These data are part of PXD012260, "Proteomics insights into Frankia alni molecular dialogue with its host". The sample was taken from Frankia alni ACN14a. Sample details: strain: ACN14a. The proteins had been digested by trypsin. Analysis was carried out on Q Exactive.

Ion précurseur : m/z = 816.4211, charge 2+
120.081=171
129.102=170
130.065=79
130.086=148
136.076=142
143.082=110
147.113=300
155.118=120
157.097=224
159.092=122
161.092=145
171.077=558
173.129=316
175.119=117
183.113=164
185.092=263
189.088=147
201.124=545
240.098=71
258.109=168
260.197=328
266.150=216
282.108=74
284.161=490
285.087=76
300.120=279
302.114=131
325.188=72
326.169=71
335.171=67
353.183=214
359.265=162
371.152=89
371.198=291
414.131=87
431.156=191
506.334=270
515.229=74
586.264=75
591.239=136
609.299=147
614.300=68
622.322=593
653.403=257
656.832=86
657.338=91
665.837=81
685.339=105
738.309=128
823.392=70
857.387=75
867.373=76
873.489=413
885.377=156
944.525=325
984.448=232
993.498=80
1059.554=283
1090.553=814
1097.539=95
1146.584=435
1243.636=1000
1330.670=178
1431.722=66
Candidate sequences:
  LSTSPSDAGYFFVIK (prob. 0.99)
Modified residues: none; Theoretical neutral mass: 1630.8243 Da; Precursor error: +2.1 ppm; Matched intensity: 67%; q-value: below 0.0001; Source protein: Polysaccharide chain length determinant N-terminal domain-containing protein (FRAAL6249, Q0RCF3); Location: 110-124; Species: Frankia alni; Observed mass: 1630.828 Da; Order not fixed by the main ion series: L1-S2, G9-Y10
Ion assignments:
y1: 147.113
y2: 260.197
y3: 359.265
y4: 506.334
y5: 653.403
y7: 873.489
y8: 944.525
y9: 1059.554
y10: 1146.584
y11: 1243.636
y11 2+: 622.322
y12: 1330.670
y12 2+: 665.837
y13: 1431.722
b2: 201.124
y1-H2O: 129.102
y1-NH3: 130.086
y12-H2O 2+: 656.832
b2-H2O: 183.113
b3-H2O: 284.161
a2: 173.129
int(SP-CO): 157.097
int(ST-CO): 161.092
int(ST-H2O): 171.077
int(SP): 185.092
int(ST): 189.088
int(PSD-H2O): 282.108
int(PSD): 300.120
int(GYFF): 515.229
int(PSDAGY): 591.239
Imm-F: 120.081
Imm-Y: 136.076
y12-H2O 2+ iso1: 657.338